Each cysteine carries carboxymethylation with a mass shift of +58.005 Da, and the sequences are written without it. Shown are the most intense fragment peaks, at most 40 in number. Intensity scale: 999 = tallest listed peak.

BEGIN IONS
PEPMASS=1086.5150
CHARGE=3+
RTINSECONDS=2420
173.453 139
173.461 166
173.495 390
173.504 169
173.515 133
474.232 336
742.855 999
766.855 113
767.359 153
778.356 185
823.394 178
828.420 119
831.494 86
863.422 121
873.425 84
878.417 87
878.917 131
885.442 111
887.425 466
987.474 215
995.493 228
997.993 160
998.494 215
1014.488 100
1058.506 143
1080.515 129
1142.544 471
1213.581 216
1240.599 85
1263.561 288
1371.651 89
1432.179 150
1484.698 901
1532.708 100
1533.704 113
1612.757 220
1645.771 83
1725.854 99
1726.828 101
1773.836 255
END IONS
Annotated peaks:
| m/z | ion |
|---|---|
| 474.232 | y4 |
| 828.420 | y8 |
| 885.442 | y9 |
| 1142.544 | y12 |
| 1213.581 | y13 |
| 1371.651 | y15 |
| 1484.698 | y16 |
| 742.855 | y16 2+ |
| 1612.757 | y18 |
| 1725.854 | y19 |
| 863.422 | y19 2+ |
| 997.993 | y22 2+ |
| 1240.599 | y27 2+ |
| 1263.561 | b14 |
| 1532.708 | b17 |
| 766.855 | b17 2+ |
| 1645.771 | b18 |
| 823.394 | b18 2+ |
| 1773.836 | b20 |
| 887.425 | b20 2+ |
| 1058.506 | b24 2+ |
| 878.417 | b20-H2O 2+ |
| 878.917 | b20-NH3 2+ |
| 1533.704 | b35-NH3 2+ |
| 1080.515 | p-H2O 3+ |
| 767.359 | b17 2+ iso1 |
| 998.494 | y22 2+ iso1 |
Candidate: GPSGPP(ox)GPDGNKGEP(ox)GVLGAP(ox)GTAGP(ox)SGPSGLP(ox)GER
Posterior probability: 30%

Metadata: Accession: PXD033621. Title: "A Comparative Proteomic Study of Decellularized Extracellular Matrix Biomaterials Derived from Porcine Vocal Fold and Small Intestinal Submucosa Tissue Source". Sample organism: Sus scrofa. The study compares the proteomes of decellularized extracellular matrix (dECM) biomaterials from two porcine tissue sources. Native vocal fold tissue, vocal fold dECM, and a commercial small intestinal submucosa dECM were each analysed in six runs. Sample details: material: small intestinal submucosa; treatment: decellularized (commercial). For digestion, trypsin was used. Measurements were performed with Orbitrap Fusion as the instrument.